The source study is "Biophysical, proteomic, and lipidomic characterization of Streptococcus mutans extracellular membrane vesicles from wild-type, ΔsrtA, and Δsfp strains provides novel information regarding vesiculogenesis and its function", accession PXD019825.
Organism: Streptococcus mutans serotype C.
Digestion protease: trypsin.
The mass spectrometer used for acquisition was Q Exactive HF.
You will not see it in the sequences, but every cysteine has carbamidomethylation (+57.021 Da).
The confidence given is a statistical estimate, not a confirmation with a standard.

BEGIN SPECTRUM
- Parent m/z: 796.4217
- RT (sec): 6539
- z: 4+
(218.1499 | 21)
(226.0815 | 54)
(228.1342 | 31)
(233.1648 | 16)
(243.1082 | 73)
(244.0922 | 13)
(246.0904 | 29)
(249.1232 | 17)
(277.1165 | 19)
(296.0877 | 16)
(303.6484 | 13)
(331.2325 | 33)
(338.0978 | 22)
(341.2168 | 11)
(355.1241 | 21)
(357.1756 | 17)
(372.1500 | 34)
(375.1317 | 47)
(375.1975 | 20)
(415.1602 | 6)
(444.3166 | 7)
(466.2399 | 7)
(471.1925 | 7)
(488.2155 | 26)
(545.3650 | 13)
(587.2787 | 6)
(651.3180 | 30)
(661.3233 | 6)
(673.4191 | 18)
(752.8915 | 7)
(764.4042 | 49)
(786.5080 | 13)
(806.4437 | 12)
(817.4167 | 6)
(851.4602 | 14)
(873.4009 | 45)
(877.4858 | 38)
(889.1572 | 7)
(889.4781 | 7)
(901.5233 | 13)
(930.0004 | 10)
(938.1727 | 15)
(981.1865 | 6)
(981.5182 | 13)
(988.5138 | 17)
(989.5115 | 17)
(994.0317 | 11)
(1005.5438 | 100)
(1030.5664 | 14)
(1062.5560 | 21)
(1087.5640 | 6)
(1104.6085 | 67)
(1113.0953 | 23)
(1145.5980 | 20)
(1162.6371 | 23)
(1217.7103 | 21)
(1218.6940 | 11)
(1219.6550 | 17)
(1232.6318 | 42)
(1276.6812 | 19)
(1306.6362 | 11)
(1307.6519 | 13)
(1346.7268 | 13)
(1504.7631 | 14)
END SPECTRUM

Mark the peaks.
218.1499,y2 +AK
331.2325,y3 +L
444.3166,y4 +I
545.3650,y5 +T
673.4191,y6 +Q
786.5080,y7 +I
901.5233,y8 +D
1030.5664,y9 +E
1145.5980,y10 +D
1232.6318,y11 +S
1504.7631,y14 +SGK
752.8915,y14 2+
930.0004,y17 2+ +LLQ
994.0317,y18 2+ +Q
1062.5560,y19 2+ +H
1113.0953,y20 2+ +T
1162.6371,y21 2+ +V
243.1082,b2 +NQ
372.1500,b3 +E
226.0815,b2-NH3
355.1241,b3-NH3
1306.6362,b11-H2O
1307.6519,b11-NH3
341.2168,INI internal
357.1756,DIQ internal
466.2399,VTHQ internal

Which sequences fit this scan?
NQEFINIVTHQLLQSGKSDEDIQTILAK
Estimated confidence: confident
Probably co-isolated: MNELVQLLNQYAR [z=2] - b2 246.0904, b3 375.1317, b4 488.2155, b5 587.2787, y5 651.3180, y6 764.4042, y7 877.4858, y8 1005.5438, y9 1104.6085